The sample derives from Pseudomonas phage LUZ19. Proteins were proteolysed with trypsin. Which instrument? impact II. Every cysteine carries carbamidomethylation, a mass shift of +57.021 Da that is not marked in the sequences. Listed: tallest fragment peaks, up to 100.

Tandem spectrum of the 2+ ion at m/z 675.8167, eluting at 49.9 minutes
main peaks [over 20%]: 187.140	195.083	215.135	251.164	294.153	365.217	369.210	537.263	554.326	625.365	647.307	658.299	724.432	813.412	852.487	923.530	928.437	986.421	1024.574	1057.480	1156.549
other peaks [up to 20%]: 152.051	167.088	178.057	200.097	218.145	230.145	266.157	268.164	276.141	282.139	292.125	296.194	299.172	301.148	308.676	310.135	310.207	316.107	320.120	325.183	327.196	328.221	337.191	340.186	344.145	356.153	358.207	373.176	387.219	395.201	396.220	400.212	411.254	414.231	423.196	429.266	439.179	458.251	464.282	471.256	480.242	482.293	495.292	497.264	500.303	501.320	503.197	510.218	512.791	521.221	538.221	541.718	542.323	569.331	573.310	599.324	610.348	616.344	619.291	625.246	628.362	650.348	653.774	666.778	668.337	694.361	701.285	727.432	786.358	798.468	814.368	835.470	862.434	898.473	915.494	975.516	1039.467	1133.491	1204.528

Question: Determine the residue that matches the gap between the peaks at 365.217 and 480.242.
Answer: Here the gap is 115.025, a match for aspartate (D) with its residue mass of 115.027.

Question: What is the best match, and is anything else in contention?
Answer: GHVEDYIGDFAK
P(correct): 0.99

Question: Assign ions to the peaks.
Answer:
  266.16 a3
  276.14 b3-H2O
  294.15 b3
  344.15 int(VED)
  365.22 y3
  395.20 a4
  423.20 b4
  480.24 y4
  521.22 int(EDYI)
  537.26 y5
  538.22 b5
  647.31 y11²⁺
  650.35 y6
  701.29 b6
  813.41 y7
  814.37 b7
  928.44 y8
  986.42 b9
  1039.47 y9-H2O
  1057.48 y9
  1133.49 b10
  1156.55 y10
  1204.53 b11

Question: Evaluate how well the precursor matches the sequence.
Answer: theoretical_mz=675.8199; error=-4.7 ppm.

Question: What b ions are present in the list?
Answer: b3, b4, b5, b6, b7, b9, b10 and b11.

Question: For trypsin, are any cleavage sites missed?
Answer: No missed sites.